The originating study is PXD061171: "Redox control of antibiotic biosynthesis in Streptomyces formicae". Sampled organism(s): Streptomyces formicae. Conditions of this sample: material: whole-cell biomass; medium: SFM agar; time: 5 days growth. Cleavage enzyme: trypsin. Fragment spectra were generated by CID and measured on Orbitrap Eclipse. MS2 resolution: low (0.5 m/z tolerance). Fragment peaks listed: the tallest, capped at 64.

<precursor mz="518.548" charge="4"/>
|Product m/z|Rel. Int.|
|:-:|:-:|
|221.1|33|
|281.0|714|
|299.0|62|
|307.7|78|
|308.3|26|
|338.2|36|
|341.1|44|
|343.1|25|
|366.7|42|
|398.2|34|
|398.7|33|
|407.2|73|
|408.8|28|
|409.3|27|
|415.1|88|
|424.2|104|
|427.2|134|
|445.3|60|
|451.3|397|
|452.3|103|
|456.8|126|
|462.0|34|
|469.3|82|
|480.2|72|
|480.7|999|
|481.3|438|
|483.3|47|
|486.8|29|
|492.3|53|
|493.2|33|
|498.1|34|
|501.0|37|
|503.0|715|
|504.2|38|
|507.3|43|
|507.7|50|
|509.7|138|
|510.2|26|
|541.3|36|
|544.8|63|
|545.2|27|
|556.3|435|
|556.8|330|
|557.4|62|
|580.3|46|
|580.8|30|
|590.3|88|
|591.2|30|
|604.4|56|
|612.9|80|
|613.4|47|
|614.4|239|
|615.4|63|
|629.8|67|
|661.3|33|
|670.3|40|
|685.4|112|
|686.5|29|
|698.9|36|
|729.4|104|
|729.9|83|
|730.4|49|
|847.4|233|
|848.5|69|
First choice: (tmtpro)-ALDAGDLAGAVQAYK(tmtpro) [0.99]
Modifications: a TMTpro tag on the N-terminus and a TMTpro tag on K15
Elemental formula: C80[13C]14H153N19[15N]4O28
Calculated monoisotopic mass: 2070.1607 Da
Organism: Streptomyces formicae
Fragment matches: 424.2: b6++; 451.3: y1; 452.3: y1 iso1; 456.8: y5++; 480.7: b7++; 556.3: y8++; 604.4: b3; 612.9: y9++; 614.4: y2; 615.4: y2 iso1; 685.4: y3; 686.5: y3 iso1; 698.9: y11++; 729.4: b13++; 847.4: b6